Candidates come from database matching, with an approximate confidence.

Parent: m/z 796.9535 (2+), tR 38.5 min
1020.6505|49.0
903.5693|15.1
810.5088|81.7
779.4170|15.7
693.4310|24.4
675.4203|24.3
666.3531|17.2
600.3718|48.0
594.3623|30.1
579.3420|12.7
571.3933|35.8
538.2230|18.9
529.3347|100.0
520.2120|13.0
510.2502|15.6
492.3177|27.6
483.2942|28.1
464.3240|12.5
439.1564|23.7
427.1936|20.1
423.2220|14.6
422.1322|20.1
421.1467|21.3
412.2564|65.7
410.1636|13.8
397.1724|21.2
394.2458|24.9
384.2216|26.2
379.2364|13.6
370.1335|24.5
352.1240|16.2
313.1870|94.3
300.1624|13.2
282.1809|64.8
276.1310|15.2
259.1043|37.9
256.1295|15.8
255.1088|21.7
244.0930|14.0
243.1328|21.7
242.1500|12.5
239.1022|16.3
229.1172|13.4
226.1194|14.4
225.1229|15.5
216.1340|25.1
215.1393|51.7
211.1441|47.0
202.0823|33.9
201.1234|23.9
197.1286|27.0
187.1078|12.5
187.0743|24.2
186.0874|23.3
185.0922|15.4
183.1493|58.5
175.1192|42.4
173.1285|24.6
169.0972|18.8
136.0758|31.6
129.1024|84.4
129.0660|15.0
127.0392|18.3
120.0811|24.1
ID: SNGQSVPIPIAPSKVV
Conf.: high
Runners-up: none
Modified residues: none | Theoretical neutral mass: 1591.8934 Da | Share of listed intensity explained: 39% | Bonds covered: 6 of 15 | Protein: Ribosomal protein L24 (AA0117_g412, A0A177DU06) | Precursor neutral mass: 1591.892 Da | Specificity: one end was not made by the enzyme
Marked peaks: 529.33 -> y5+ | 600.37 -> y6+ | 810.51 -> y8+ | 1020.65 -> y10+ | 202.08 -> b2+ | 259.10 -> b3+ | 370.13 -> b4-NH3+ | 256.13 -> int APS | 282.18 -> int PIA | 313.19 -> int PSK | 379.24 -> int PIAP | 384.22 -> int APSK | 412.26 -> int PSKV | 492.32 -> int PIPIA | 594.36 -> int PIAPSK

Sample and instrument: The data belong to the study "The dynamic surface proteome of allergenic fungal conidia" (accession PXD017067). Experimental condition: organism: Alternaria alternata; material: resting conidia. Proteolytic enzyme: trypsin. MS/MS acquired on Q Exactive.